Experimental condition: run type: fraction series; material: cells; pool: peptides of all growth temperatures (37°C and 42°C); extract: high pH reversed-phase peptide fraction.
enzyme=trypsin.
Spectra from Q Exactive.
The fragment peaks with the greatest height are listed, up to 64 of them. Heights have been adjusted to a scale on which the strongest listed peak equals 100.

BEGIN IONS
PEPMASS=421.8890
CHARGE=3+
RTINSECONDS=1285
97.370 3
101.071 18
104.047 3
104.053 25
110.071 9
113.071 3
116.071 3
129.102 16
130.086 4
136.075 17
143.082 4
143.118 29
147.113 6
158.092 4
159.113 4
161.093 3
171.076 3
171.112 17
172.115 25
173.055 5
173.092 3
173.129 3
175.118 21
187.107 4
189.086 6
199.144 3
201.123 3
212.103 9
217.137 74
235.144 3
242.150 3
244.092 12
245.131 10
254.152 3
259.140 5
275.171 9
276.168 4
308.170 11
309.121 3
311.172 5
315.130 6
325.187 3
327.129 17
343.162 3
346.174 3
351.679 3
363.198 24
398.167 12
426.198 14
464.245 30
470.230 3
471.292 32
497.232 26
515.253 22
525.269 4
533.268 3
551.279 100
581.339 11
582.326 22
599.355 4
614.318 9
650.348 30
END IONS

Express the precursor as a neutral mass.
1262.645 Da, obtained as 3 × (m/z − 1.00728).

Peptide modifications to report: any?
No modification to report.

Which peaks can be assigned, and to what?
y1 +R: 175.118
y2 +T: 276.168
y3 +S: 363.198
y4 +T: 464.245
y5 +S: 551.279
y6 +V: 650.348
b2 +VA: 171.112
b4 +DG: 343.162
b6 +AT: 515.253
b7 +V: 614.318
y1-NH3: 158.092
y2-NH3: 259.140
y3-NH3: 346.174
y5-H2O: 533.268
b6-H2O: 497.232
a2: 143.118
internal-VS-CO: 159.113
internal-ST-CO: 161.093
internal-ST-H2O: 171.076
internal-DG: 173.055
internal-AT: 173.092
internal-TV-CO: 173.129
internal-VS: 187.107
internal-ST: 189.086
internal-VV: 199.144
internal-TV: 201.123
internal-ADG: 244.092
internal-ADGA: 315.130

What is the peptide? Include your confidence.
VADGATVVSTSTR, probability 99%

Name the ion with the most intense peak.
The peak at m/z 551.279 is y5: the last 5 residues (STSTR), charge 1+.

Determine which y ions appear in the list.
y1, y2, y3, y4, y5 and y6.

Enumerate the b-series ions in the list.
b2, b4, b6 and b7.